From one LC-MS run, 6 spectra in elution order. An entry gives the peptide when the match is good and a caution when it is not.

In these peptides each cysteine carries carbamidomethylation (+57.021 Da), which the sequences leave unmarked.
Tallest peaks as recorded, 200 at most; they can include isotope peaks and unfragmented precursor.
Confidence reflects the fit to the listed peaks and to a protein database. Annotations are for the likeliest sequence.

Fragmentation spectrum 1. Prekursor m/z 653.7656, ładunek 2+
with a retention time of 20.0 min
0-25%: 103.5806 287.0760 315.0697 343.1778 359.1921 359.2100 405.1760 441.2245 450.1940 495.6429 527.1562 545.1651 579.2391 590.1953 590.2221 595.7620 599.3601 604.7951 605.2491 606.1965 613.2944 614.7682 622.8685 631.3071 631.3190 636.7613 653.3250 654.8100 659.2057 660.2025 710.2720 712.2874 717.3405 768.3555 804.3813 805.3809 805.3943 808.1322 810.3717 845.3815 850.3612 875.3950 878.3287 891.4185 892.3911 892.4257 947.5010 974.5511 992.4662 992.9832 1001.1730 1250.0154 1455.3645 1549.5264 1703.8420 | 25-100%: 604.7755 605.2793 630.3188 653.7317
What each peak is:
287.08,a2
315.07,b2
359.21,y3
405.18,b4-H3PO4
579.24,b6-H3PO4
590.20,b5
604.78,p-H3PO4++
605.28,p-H3PO4++ M+1
613.29,y6-NH3
630.32,y6
631.32,y6 M+1
659.21,b6-H2O
717.34,y7
804.38,y8
805.38,y8 M+1
850.36,b9-H3PO4
891.42,y9
892.43,y9 M+1
992.47,y10
Leading candidate: S(+79.97)FTSSSPSSPSR
Certainty: favoured
Next best: SFT(+79.97)SSSPSSPSR - outside chance
The site of the modification is ambiguous.
From protein: Sorbin and SH3 domain-containing protein 2 (SORBS2, O94875)
Protein's organism: Homo sapiens

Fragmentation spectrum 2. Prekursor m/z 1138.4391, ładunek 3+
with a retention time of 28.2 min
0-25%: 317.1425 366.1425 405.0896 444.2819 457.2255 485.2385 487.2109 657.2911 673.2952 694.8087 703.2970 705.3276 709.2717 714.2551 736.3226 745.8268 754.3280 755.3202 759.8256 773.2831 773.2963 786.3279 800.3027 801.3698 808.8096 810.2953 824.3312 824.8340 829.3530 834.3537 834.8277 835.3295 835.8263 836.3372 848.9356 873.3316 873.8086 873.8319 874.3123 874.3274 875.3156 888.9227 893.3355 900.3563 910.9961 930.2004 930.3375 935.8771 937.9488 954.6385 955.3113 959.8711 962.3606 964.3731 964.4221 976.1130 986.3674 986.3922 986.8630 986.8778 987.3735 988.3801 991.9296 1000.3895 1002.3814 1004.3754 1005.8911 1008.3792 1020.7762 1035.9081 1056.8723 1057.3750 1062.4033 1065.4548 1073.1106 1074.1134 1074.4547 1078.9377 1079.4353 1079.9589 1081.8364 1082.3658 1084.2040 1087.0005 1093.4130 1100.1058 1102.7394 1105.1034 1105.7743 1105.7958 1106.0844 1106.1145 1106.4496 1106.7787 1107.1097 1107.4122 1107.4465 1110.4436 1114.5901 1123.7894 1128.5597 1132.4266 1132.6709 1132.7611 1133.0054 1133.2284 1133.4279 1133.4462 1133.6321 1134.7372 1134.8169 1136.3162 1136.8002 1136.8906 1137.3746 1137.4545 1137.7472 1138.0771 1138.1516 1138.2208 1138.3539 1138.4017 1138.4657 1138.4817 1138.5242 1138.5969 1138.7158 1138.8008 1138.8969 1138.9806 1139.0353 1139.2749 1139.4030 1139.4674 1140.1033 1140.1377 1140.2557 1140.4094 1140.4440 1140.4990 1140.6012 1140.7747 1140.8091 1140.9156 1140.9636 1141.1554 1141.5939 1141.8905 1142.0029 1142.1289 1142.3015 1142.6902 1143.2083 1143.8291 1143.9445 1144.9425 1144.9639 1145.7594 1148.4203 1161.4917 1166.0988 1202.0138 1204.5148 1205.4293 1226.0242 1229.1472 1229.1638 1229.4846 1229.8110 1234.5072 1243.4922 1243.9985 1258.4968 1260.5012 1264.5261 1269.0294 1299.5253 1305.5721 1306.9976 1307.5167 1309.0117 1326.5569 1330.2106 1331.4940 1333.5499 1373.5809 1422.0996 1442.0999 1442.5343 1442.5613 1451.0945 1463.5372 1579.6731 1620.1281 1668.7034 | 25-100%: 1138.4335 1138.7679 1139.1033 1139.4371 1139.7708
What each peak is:
317.14,b2
485.24,b4
714.26,y5
736.32,b7-H2O
754.33,b7
759.83,b14-H3PO4++
773.28,b13++
800.30,b14-NH3++
808.81,b14++
824.33,b15-H3PO4++
824.83,b15-H3PO4++ M+1
834.83,y14++
873.33,b15++
873.83,b15++ M+1
874.33,b15++ M+2
930.34,y7
986.39,b17++
1105.77,p-H3PO4+++
1106.11,p-H3PO4+++ M+1
1106.45,p-H3PO4+++ M+2
1106.78,p-H3PO4+++ M+3
1132.43,p-H2O+++
1132.76,p-H2O+++ M+1
1133.45,b20-H2O++
1138.43,p+++
1258.50,y10
1307.00,b23++
1442.53,y12
1620.13,b28++
Leading candidate: RCPAPGDTQHS(+79.97)EEAEPEPSQEAESGS(+79.97)WER
Certainty: uncertain
Next best: RCPAPGDTQHS(+79.97)EEAEPEPSQEAES(+79.97)GSWER - outside chance; RCPAPGDT(+79.97)QHSEEAEPEPSQEAESGS(+79.97)WER - outside chance; RCPAPGDTQHS(+79.97)EEAEPEPS(+79.97)QEAESGSWER - outside chance
The site of the modification is ambiguous.
From protein: Mucin-5AC (MUC5AC, P98088)
Protein's organism: Homo sapiens

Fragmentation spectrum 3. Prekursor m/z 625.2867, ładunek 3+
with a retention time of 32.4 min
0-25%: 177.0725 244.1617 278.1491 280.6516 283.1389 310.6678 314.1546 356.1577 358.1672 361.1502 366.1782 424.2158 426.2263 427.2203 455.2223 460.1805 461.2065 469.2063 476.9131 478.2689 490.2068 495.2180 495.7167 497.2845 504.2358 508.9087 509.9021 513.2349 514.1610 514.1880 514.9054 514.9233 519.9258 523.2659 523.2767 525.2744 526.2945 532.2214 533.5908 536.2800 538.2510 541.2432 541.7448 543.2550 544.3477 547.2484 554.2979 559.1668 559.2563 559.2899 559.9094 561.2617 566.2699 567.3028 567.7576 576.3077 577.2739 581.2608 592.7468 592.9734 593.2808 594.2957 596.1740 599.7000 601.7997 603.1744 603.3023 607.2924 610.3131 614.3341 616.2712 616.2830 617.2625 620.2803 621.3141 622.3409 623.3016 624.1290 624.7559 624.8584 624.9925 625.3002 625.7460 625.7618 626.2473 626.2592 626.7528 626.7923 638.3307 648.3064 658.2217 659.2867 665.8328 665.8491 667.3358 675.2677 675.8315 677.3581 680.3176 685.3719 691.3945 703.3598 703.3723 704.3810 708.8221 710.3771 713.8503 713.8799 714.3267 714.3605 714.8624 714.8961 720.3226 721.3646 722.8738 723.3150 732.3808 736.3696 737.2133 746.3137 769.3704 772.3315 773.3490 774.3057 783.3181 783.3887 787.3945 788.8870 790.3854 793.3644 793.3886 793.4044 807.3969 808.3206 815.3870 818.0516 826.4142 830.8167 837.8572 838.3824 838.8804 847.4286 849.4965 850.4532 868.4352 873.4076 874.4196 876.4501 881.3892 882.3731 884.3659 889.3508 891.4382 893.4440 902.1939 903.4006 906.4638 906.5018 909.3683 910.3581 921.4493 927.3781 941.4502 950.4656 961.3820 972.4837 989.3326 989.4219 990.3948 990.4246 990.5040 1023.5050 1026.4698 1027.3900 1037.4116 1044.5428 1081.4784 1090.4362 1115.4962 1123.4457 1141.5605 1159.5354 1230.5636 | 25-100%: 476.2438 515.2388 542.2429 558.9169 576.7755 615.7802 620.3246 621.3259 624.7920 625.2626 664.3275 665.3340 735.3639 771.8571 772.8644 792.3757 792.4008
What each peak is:
310.67,y5++
314.15,b3-H2O
426.23,y3
455.22,internal PQSAA
495.22,y8++
495.72,y8++ M+1
514.91,y14+++
523.28,y4
554.30,internal PQSAAV
603.30,y5-NH3
610.31,y12-H3PO4++
615.78,y11++
616.28,y11++ M+1
620.32,y5
621.33,y5 M+1
703.36,y6-H3PO4
714.33,y13-H2O++
722.87,y14-H3PO4++
769.37,b8-NH3
771.86,y14++
783.32,y6-H2O
793.36,b15++
868.44,b9-NH3
884.37,y7-H2O
891.44,y8-H3PO4
972.48,b10
989.42,y8
990.42,y8 M+1
990.50,y9-H3PO4
1159.54,y10
1230.56,y11
Leading candidate: LSMPQSAAVSTT(+79.97)PPHNR
Certainty: uncertain
Next best: LSMPQSAAVS(+79.97)TTPPHNR - outside chance; LSMPQSAAVST(+79.97)TPPHNR - outside chance
The site of the modification is ambiguous.
From protein: Ral GTPase-activating protein subunit beta (RALGAPB, Q86X10)
Protein's organism: Homo sapiens

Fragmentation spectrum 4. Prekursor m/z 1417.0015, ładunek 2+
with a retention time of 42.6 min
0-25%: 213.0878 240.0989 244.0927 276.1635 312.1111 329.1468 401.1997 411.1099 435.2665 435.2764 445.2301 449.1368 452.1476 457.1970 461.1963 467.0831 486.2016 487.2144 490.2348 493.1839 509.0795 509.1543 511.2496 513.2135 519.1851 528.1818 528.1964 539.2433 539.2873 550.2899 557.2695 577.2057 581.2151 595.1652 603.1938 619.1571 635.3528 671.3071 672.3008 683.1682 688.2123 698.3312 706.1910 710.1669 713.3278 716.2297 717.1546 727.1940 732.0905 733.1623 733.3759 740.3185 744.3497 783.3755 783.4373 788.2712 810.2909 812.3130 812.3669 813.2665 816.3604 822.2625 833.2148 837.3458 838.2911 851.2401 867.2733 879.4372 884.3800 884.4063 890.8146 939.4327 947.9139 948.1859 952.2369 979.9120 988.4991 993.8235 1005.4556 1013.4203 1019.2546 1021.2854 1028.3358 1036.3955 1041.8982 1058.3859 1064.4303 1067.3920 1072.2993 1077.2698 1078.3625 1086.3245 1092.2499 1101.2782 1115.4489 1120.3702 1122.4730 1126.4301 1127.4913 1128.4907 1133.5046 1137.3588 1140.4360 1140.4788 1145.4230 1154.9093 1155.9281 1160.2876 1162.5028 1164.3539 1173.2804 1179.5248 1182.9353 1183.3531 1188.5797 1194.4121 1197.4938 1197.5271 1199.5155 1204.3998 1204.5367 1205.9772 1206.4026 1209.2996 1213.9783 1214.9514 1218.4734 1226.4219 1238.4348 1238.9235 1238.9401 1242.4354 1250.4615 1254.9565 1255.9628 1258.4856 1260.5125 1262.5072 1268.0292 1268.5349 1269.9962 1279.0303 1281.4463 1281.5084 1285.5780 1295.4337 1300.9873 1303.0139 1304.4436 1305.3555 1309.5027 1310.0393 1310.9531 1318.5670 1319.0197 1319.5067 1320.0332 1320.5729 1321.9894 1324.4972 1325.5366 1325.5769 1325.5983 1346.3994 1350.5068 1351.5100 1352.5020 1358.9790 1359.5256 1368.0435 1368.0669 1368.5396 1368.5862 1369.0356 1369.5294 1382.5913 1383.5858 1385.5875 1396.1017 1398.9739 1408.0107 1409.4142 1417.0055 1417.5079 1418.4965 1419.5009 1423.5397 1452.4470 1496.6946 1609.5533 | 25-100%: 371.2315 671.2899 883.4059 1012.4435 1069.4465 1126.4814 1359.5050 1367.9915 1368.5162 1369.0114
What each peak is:
244.09,internal EGG
329.15,internal QEA
435.27,y3
539.24,b5-NH3
550.29,y4
671.29,b6
740.32,b7-H3PO4
812.37,y6
838.29,b7
883.41,y7
884.41,y7 M+1
1005.46,y9-CH4SO
1012.44,y8
1069.45,y9
1126.48,y10
1127.49,y10 M+1
1128.49,y10 M+2
1137.36,b10-H3PO4
1179.52,y11-H2O
1194.41,y22-H2O++
1197.53,y11
1305.36,b11-NH3
1325.58,y13
1358.98,y25-NH3++
1368.04,p-H3PO4++
1368.54,p-H3PO4++ M+1
1369.04,p-H3PO4++ M+2
1369.53,p-H3PO4++ M+3
1382.59,y14
1383.59,y14 M+1
1408.01,p-H2O++
1417.01,p++
1417.51,p++ M+1
1609.55,b16-H3PO4
Leading candidate: VQEAQDS(+79.97)DS(+79.97)DSEGGAAGGEADM(+15.99)DFLR
Certainty: outside chance
Next best: VQEAQDS(+79.97)DSDS(+79.97)EGGAAGGEADM(+15.99)DFLR - outside chance; VQEAQDSDS(+79.97)DS(+79.97)EGGAAGGEADM(+15.99)DFLR - outside chance
The site of the modification is ambiguous.
From protein: NAD-dependent protein deacetylase sirtuin-2 (SIRT2, Q8IXJ6)
Protein's organism: Homo sapiens

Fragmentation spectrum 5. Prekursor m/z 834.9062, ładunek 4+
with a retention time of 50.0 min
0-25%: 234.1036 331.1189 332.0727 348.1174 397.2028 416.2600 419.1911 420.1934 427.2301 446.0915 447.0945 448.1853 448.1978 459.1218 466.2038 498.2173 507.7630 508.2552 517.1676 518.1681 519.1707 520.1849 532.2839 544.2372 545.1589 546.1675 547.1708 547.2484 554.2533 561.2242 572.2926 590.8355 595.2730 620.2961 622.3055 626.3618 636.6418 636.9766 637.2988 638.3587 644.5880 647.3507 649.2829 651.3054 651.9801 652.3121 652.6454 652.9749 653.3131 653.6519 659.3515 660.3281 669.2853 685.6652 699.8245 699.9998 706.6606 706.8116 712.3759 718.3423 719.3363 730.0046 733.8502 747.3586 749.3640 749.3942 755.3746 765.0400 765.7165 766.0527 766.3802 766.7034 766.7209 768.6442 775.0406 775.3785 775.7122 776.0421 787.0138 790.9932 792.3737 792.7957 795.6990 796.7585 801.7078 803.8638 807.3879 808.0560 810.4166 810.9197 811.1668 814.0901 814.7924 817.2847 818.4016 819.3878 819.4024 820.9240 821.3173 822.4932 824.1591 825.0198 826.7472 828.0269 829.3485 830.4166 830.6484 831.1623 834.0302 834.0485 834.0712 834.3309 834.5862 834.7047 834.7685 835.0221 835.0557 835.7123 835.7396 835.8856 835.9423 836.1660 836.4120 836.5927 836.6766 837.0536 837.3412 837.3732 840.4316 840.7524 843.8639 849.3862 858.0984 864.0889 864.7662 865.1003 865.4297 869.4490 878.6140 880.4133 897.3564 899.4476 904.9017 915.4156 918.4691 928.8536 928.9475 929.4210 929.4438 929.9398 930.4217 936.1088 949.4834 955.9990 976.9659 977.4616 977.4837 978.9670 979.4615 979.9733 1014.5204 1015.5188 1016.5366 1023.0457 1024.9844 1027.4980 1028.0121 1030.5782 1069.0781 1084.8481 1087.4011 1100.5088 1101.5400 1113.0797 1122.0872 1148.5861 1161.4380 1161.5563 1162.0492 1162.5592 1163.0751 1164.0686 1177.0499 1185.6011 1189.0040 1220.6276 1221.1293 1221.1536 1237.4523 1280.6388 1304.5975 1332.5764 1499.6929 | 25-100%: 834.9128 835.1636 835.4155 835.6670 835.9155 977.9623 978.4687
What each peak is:
348.12,b5-NH3++
397.20,internal PGEL
416.26,y4
507.76,y10++
532.28,internal PHPLS
636.64,b17+++
636.98,b17+++ M+1
660.33,y6
718.34,b20+++
747.36,y7
775.04,b22+++
775.38,b22+++ M+1
775.71,b22+++ M+2
776.04,b22+++ M+3
807.39,b23+++
810.42,p-H3PO4++++
814.09,y25+++
818.40,y8
819.40,y8 M+1
830.42,p-H2O++++
830.65,p-NH3++++
834.91,p++++
835.16,p++++ M+1
835.42,p++++ M+2
835.67,p++++ M+3
840.43,b24+++
849.39,b15++
864.09,b25+++
897.36,b7
899.45,y9-H2O
936.11,b27+++
1014.52,y10
1015.52,y10 M+1
1028.01,b20-H3PO4++
1113.08,b22-H3PO4++
1162.05,b22++
1162.56,b22++ M+1
1220.63,y25++
1221.13,y25++ M+1
1332.58,b12-H2O
Leading candidate: RLDS(+79.97)CGKPGELGLPHPLSTGGLPVASEDGALR
Certainty: uncertain
Next best: RLDSCGKPGELGLPHPLS(+79.97)TGGLPVASEDGALR - outside chance; RLDSCGKPGELGLPHPLST(+79.97)GGLPVASEDGALR - outside chance
The site of the modification is ambiguous.
From protein: Solute carrier family 41 member 3 (SLC41A3, Q96GZ6)
Protein's organism: Homo sapiens

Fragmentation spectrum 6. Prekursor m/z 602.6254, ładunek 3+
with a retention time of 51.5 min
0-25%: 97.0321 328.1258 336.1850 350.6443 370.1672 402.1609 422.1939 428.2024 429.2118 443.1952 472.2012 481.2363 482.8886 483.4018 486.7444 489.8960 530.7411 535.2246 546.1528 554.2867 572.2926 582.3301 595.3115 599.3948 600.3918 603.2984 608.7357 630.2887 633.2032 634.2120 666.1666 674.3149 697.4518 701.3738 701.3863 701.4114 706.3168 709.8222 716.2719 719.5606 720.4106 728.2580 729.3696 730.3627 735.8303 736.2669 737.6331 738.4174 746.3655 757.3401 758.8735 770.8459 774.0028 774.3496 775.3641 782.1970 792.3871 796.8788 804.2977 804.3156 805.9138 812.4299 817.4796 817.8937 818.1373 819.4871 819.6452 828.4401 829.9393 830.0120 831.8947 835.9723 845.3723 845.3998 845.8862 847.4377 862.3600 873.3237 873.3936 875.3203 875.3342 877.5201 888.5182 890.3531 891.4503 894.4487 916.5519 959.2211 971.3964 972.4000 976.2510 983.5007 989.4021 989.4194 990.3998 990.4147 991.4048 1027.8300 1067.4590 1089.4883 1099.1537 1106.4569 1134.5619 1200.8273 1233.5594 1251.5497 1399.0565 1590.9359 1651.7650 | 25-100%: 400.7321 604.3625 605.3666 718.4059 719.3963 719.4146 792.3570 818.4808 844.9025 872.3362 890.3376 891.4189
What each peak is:
400.73,y8-NH3++
402.16,b8++
535.22,b6-H3PO4
604.36,y6
605.37,y6 M+1
633.20,b6
701.39,y7-NH3
718.41,y7
719.41,y7 M+1
758.87,y15-H2O++
792.36,b9-H3PO4
817.48,y8
872.34,b9-H2O
890.34,b9
891.42,b10-H3PO4
916.55,y9
971.40,b10-H2O
972.40,b10-H2O M+1
989.40,b10
Leading candidate: SSPHGS(+79.97)LGSVVNSLSGLK
Certainty: uncertain
Next best: SS(+79.97)PHGSLGSVVNSLSGLK - outside chance; S(+79.97)SPHGSLGSVVNSLSGLK - outside chance
The site of the modification is ambiguous.
From protein: DENN domain-containing protein 4C (DENND4C, Q5VZ89)
Protein's organism: Homo sapiens

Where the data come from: Source species: Homo sapiens. Proteolysis: trypsin. The instrument used was autoflex.